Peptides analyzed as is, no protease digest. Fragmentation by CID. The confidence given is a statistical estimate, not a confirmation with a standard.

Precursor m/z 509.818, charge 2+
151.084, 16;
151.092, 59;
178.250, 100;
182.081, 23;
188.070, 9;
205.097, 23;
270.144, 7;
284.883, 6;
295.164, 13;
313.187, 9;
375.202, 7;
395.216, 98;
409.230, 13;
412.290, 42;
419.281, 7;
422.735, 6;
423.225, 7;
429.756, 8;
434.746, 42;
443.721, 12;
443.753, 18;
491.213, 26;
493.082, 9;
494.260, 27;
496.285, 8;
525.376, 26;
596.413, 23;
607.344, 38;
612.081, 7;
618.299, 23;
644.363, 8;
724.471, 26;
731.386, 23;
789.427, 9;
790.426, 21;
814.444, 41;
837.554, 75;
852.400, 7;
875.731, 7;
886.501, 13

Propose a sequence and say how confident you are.
KVAILAQLY
Est. probability: 99%

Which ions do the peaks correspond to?
y1 (182.08), y2 (295.16), y3 (423.23), y4 (494.26), y5 (607.34), b4 (412.29), b5 (525.38), b6 (596.41), b7 (724.47), b8 (837.55), b8 2+ (419.28), internal-LAQ (313.19)

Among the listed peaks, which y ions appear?
y1, y2, y3, y4 and y5.

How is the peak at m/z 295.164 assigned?
Peak m/z 295.164 -> y2: the last 2 residues (LY), charge 1+.